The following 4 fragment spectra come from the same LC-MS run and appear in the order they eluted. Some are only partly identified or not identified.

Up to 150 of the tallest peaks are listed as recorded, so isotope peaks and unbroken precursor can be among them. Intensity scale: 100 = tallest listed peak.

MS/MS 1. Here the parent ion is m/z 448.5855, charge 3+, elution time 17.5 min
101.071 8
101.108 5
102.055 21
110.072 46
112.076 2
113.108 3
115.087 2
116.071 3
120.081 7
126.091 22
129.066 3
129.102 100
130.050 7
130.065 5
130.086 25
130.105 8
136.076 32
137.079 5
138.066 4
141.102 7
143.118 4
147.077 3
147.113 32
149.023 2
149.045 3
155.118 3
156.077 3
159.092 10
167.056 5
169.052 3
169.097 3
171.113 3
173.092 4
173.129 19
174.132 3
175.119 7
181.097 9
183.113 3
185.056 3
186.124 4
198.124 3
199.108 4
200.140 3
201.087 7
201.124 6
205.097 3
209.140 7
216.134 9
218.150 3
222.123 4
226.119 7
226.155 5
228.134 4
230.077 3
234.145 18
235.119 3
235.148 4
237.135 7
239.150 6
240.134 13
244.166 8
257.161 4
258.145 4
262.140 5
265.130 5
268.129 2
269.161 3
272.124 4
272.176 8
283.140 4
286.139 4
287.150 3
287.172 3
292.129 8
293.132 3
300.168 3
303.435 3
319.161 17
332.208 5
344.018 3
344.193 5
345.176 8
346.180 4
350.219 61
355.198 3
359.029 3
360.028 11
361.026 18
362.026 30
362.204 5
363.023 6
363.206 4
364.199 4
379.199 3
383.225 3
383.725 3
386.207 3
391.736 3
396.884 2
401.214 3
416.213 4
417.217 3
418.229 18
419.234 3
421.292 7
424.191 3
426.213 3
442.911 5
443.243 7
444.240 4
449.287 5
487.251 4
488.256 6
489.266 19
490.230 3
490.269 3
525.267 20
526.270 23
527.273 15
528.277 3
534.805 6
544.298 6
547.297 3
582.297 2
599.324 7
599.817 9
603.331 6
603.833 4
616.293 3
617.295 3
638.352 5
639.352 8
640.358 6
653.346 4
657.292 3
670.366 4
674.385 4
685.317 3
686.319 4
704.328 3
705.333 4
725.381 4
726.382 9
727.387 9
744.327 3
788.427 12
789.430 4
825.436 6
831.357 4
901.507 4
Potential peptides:
1. KQWINK[+57.0215]AVGDK, 0.75
Observed mass: 1342.735 Da
Marked peaks: immonium Q (101.071) | a_1 (101.108) | b_2-H2O++ (120.081) | y_1-H2O (129.102) | y_1-NH3 (130.086) | y_1 (147.113) | immonium W (159.092) | b_3++ (222.123) | int. AVG (228.134) | b_2-H2O (239.150) | b_2-NH3 (240.134) | b_2 (257.161) | y_2 (262.140) | int. VGD (272.124) | y_3 (319.161) | y_7-NH3++ (386.207) | y_4 (418.229) | y_4 isotope (419.234) | b_3-NH3 (426.213) | precursor-NH3+++ (442.911) | b_3 (443.243) | y_5 (489.266) | y_5 isotope (490.269) | y_9++ (544.298) | b_10++ (599.324) | y_10-NH3++ (599.817) | b_5-NH3 (653.346) | b_5 (670.366) | y_6 (674.385) | y_7 (788.427) | y_7 isotope (789.430) | y_8 (901.507)

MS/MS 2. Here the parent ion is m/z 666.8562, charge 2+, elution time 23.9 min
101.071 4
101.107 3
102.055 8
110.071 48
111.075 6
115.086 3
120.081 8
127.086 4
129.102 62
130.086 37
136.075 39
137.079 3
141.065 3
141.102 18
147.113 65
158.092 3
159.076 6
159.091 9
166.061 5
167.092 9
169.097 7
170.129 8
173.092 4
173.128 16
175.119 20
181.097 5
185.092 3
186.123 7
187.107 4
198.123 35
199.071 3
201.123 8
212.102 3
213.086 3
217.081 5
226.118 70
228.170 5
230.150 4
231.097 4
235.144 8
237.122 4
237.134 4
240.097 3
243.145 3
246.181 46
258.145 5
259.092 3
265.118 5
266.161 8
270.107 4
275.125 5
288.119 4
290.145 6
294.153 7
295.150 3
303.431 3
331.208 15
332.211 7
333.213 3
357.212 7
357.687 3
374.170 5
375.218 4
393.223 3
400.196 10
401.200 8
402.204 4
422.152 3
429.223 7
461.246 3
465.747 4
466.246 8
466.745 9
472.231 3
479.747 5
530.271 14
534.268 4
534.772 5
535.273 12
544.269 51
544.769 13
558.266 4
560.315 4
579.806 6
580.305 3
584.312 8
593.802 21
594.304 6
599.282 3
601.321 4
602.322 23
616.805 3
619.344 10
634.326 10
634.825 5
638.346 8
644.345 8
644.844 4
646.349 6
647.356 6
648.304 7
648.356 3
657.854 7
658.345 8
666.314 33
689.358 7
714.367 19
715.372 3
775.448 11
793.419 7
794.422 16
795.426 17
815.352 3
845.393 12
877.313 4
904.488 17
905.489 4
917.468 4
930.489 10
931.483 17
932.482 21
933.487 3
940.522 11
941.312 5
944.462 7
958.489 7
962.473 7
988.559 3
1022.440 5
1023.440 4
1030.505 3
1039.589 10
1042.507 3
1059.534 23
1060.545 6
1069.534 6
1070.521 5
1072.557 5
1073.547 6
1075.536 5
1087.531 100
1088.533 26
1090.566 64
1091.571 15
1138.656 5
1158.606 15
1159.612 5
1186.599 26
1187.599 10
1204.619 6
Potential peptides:
1. GK[+57.0215]WERPFEVK, 0.70
2. [+57.0215]-GKWERPFEVK, 0.05
The site of the modification is ambiguous.
Observed mass: 1331.698 Da
Marked peaks, taking the likeliest candidate: immonium K (101.107) | immonium E (102.055) | immonium F (120.081) | y_1-H2O (129.102) | y_1-NH3 (130.086) | y_1 (147.113) | immonium W (159.091) | b_2-NH3 (226.118) | y_2-H2O (228.170) | b_2 (243.145) | y_2 (246.181) | y_3-H2O (357.212) | b_5++ (357.687) | int. PFE (374.170) | b_3 (429.223) | int. WER (472.231) | b_7++ (479.747) | a_4 (530.271) | b_8++ (544.269) | b_8++ isotope (544.769) | b_4 (558.266) | b_9++ (593.802) | b_9++ isotope (594.304) | y_5-NH3 (602.322) | y_5 (619.344) | y_9++ (638.346) | precursor-H2O++ (657.854) | precursor-NH3++ (658.345) | b_5 (714.367) | b_5 isotope (715.372) | y_6 (775.448) | y_7 (904.488) | y_7 isotope (905.489) | a_7 (930.489) | b_7 (958.489) | a_8 (1059.534) | a_8 isotope (1060.545) | y_8-H2O (1072.557) | y_8-NH3 (1073.547) | b_8 (1087.531) | b_8 isotope (1088.533) | y_8 (1090.566) | y_8 isotope (1091.571) | a_9 (1158.606) | a_9 isotope (1159.612) | b_9 (1186.599) | b_9 isotope (1187.599)

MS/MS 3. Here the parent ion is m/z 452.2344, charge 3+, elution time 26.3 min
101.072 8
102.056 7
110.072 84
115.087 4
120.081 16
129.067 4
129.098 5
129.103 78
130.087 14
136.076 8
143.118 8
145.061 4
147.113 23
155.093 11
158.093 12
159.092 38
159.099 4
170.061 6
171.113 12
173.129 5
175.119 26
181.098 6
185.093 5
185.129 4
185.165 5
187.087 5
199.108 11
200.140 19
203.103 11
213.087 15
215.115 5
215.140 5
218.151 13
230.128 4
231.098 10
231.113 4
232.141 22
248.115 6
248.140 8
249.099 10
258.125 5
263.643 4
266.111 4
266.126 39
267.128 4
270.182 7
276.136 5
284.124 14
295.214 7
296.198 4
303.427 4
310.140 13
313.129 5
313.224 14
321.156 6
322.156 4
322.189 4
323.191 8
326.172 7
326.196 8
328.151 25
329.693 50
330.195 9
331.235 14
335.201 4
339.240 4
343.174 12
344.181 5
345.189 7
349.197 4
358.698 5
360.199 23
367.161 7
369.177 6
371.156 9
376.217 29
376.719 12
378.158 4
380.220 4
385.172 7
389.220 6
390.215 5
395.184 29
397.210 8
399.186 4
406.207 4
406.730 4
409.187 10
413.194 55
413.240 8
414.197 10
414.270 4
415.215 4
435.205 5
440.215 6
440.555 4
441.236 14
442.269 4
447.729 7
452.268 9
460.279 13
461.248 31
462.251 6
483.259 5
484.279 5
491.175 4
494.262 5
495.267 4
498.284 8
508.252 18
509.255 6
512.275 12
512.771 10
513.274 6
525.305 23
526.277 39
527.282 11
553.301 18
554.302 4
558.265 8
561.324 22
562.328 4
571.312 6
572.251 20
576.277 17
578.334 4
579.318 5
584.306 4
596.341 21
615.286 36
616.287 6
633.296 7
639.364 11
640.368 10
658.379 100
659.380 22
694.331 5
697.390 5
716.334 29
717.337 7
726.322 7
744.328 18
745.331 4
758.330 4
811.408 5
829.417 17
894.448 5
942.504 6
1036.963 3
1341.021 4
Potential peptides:
1. HQFLLT[-18.0106]GDTQGR, 0.55
2. HQFLLTGD[-18.0106]TQGR, 0.25
The site of the modification is ambiguous.
Observed mass: 1353.681 Da
Marked peaks, taking the likeliest candidate: immonium Q (101.072) | immonium H (110.072) | immonium F (120.081) | y_1-NH3 (158.093) | y_1 (175.119) | y_2-NH3 (215.115) | y_2 (232.141) | b_2-H2O (248.115) | b_2-NH3 (249.099) | b_4++ (263.643) | b_2 (266.126) | b_2 isotope (267.128) | y_3-NH3 (343.174) | y_3-NH3 isotope (344.181) | y_3 (360.199) | int. LT[-18.0106]GD (369.177) | int. QFL (389.220) | b_7++ (390.215) | b_3-H2O (395.184) | y_8-H2O++ (406.207) | b_3 (413.194) | b_3 isotope (414.197) | y_8++ (415.215) | b_8++ (447.729) | y_4 (461.248) | y_4 isotope (462.251) | a_4 (498.284) | b_4 (526.277) | b_4 isotope (527.282) | y_5-H2O (558.265) | y_5 (576.277) | y_6-H2O (615.286) | y_6-H2O isotope (616.287) | y_6 (633.296) | b_5 (639.364) | y_7 (716.334) | y_7 isotope (717.337) | y_8-H2O (811.408) | y_8 (829.417) | b_8 (894.448) | y_9 (942.504)

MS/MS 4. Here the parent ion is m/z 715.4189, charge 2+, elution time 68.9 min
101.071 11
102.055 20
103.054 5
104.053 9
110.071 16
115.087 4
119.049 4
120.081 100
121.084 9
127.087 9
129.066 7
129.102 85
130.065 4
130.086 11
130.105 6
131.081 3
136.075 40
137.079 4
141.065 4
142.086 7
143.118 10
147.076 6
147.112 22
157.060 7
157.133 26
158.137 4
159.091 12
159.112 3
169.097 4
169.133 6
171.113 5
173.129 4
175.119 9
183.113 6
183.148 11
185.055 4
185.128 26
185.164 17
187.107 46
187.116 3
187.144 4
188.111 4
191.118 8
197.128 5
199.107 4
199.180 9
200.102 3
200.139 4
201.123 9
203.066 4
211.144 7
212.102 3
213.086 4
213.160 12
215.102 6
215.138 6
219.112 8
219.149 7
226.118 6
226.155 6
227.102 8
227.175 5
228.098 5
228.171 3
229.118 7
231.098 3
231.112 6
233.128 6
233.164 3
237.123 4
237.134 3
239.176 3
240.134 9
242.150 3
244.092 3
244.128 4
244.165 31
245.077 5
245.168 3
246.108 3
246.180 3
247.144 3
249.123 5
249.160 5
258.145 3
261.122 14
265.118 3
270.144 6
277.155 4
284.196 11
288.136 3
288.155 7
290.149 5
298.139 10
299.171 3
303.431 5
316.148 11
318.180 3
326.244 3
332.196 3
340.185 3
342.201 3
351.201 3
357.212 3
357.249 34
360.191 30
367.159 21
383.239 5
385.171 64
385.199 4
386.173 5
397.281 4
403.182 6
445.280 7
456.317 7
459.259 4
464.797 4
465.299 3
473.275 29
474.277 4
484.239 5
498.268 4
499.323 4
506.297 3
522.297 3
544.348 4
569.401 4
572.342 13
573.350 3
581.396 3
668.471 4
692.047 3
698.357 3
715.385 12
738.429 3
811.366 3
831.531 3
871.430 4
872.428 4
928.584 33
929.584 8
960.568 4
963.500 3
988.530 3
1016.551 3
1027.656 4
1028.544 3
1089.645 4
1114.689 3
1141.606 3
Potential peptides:
1. [+27.9949]-SSLSVPYVIVPLK, 0.85
2. [+27.9949]-SSLSVPYVIVLPK, 0.05
The order of two neighbouring residues is in doubt.
Mods: formylation on the N-terminus | Calculated mass: 1428.8228 Da | Error: +0.3 ppm | Organism: Homo sapiens | Observed mass: 1428.823 Da
Marked peaks, taking the likeliest candidate: y_1-H2O (129.102) | y_1-NH3 (130.086) | y_1-H2O isotope (130.105) | immonium Y (136.075) | immonium Y isotope (137.079) | y_1 (147.112) | b_2-H2O (185.055) | b_2 (203.066) | a_3 (288.155) | b_3-H2O (298.139) | b_3 (316.148) | y_3 (357.249) | int. VPY (360.191) | b_4-H2O (385.171) | b_4-H2O isotope (386.173) | b_4 (403.182) | y_4 (456.317) | int. VPYV (459.259) | y_8++ (464.797) | y_8++ isotope (465.299) | int. PYVI (473.275) | int. PYVI isotope (474.277) | b_5-H2O (484.239) | y_5 (569.401) | int. PYVIV (572.342) | int. PYVIV isotope (573.350) | y_6 (668.471) | y_7 (831.531) | y_8 (928.584) | y_8 isotope (929.584) | y_9 (1027.656) | y_10 (1114.689)

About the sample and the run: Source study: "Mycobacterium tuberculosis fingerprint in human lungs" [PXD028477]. The study's record names Homo sapiens and Mycobacterium tuberculosis H37Rv. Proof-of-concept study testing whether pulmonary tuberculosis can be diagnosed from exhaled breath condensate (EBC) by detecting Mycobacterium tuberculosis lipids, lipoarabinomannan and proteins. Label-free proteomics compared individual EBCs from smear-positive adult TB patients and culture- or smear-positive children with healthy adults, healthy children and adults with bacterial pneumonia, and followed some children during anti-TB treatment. Sample conditions: material: exhaled breath condensate; extract: total protein, trypsin digest. The digesting enzyme was trypsin. Instrument | Q Exactive HF-X.